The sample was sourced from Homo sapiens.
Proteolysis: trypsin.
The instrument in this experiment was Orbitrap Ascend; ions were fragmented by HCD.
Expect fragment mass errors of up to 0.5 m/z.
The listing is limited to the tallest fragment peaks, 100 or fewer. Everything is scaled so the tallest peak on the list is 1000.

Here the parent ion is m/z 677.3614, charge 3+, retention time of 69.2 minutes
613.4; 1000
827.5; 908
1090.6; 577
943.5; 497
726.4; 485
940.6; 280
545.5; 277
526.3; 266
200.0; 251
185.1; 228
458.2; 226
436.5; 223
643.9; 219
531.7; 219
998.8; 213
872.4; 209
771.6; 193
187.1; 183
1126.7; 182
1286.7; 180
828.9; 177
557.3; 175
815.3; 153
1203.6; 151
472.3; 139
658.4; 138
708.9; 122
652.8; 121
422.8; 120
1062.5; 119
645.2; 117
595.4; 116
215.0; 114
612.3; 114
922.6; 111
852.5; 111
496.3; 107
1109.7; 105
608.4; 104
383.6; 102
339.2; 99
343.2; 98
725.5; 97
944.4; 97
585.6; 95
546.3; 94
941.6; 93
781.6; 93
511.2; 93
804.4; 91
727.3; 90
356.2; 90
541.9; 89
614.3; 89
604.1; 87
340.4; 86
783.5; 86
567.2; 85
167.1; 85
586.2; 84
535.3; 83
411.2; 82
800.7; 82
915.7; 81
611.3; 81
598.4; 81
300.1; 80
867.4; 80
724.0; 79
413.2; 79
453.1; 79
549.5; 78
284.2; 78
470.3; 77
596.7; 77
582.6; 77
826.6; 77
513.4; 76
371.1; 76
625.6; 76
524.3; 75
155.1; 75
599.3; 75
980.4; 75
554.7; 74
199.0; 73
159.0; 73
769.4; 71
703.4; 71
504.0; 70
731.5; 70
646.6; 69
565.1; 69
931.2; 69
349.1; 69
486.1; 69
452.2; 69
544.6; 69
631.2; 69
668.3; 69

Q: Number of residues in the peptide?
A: Length: 19 residues.

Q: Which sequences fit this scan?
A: APFAAHGYGAFLTLSILDR(+10) 0.99

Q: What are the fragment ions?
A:
- 613.4: y5
- 827.5: y7
- 1090.6: b11
- 943.5: b10
- 726.4: y6
- 940.6: y8
- 526.3: y4
- 185.1: y1
- 458.2: b5
- 643.9: b13-H2O^2
- 872.4: b9
- 1286.7: b13-H2O
- 815.3: b8
- 1203.6: b12
- 472.3: b10^2
- 652.8: b13^2
- 595.4: b6 or y5-H2O
- 922.6: y17-H2O^2 or y8-H2O
- 608.4: y11^2
- 944.4: b10+i
- 941.6: y8+i
- 727.3: y6+i
- 614.3: y5+i
- 300.1: y2
- 413.2: y3
- 544.6: y9^2

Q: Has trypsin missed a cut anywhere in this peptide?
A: Zero.

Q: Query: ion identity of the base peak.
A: It is y5 at m/z 613.4: the last 5 residues (SILDR), charge 1+.

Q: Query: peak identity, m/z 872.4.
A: m/z 872.4 is identified as b9, representing the first 9 residues (APFAAHGYG), charge 1+.